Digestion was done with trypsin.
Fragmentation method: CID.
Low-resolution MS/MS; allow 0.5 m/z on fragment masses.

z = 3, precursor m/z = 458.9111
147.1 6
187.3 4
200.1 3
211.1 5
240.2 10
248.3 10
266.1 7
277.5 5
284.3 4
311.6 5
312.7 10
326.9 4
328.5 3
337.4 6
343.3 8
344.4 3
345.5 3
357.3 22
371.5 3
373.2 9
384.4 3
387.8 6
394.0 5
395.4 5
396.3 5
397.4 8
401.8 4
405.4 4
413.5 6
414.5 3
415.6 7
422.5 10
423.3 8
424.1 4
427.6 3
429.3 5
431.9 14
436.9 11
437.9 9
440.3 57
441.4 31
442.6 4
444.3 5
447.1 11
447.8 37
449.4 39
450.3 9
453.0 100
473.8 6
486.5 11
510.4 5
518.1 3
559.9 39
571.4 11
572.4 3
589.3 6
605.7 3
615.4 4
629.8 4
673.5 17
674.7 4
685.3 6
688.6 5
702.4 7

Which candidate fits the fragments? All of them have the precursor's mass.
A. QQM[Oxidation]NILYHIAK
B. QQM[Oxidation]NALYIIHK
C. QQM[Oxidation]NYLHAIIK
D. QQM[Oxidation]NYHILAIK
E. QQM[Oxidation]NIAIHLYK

B, that is, QQM[Oxidation]NALYIIHK.

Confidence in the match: very strong
Peaks accounted for: y1+ = 147.1 | b2-NH3+ = 240.2 | y2+ = 284.3 | y3+ = 397.4 | precursor-H2O+++ = 453.0 | y8++ = 486.5 | y4+ = 510.4 | b4+ = 518.1 | y9++ = 559.9 | b5+ = 589.3 | y5+ = 673.5 | b6+ = 702.4